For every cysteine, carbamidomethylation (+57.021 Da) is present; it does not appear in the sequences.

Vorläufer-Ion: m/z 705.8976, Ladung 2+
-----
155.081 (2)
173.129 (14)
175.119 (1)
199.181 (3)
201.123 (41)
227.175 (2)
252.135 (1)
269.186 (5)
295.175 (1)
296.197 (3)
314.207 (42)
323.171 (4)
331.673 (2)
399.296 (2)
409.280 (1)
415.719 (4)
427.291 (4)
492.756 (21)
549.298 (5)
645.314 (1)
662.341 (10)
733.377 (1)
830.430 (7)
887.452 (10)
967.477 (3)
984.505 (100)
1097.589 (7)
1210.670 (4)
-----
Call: TVILPGPAPWGFR (0.99)
Precursor mass error: -0.9 ppm
Explained intensity: 97%
Bond coverage: 8 of 12
Organism: Homo sapiens
Precursor neutral mass: 1409.781 Da
Identified fragments:
155.081	PG internal
173.129	a2
175.119	y1
199.181	IL-CO internal
201.123	b2
227.175	IL internal
252.135	PGP internal
296.197	b3-H2O
314.207	b3
323.171	PGPA internal
399.296	a4
409.280	b4-H2O
415.719	y7^2
427.291	b4
492.756	y9^2
549.298	y10^2
645.314	y5-NH3
662.341	y5
733.377	y6
830.430	y7
887.452	y8
967.477	y9-NH3
984.505	y9
1097.589	y10
1210.670	y11

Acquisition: Source species: Homo sapiens. Fragmentation by HCD.